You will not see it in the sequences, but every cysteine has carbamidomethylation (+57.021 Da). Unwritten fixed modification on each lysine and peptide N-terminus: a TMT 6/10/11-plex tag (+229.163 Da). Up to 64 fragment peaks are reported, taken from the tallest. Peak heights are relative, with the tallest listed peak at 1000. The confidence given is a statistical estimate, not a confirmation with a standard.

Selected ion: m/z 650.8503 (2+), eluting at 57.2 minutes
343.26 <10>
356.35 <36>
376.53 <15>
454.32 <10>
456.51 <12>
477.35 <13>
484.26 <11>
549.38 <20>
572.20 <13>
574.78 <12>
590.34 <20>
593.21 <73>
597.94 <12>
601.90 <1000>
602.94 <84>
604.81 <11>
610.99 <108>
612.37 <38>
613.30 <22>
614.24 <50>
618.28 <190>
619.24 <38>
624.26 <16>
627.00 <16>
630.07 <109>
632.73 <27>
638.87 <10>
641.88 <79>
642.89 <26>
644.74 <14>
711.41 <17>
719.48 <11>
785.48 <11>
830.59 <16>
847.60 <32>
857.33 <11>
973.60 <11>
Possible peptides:
1) GS(ph)QELTK: near certain
Mods: phosphorylation on S2
Monoisotopic mass: 1299.6841 Da
Cleavages seen: 2 of 6
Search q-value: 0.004
Source protein: Junctional cadherin 5-associated protein (Jcad, Q5DTX6)
Location: 979-985
Precursor neutral mass: 1299.686 Da
Peak annotations: precursor-H3PO4^2 at 601.90; precursor-H2O^2 at 641.88; b2-H3PO4 at 356.35; y5 at 847.60; y3 at 590.34; b3-H3PO4 at 484.26

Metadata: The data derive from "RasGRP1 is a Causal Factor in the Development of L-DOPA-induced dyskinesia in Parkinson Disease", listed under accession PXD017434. Taxon: Mus musculus. Recorded for this sample: material: striatum; treatment: L-DOPA; extract: phosphopeptide enrichment (Fe-NTA). Digest: trypsin. Fragmentation was carried out by CID, with Orbitrap Fusion as the instrument. Low-resolution MS/MS; allow 0.5 m/z on fragment masses.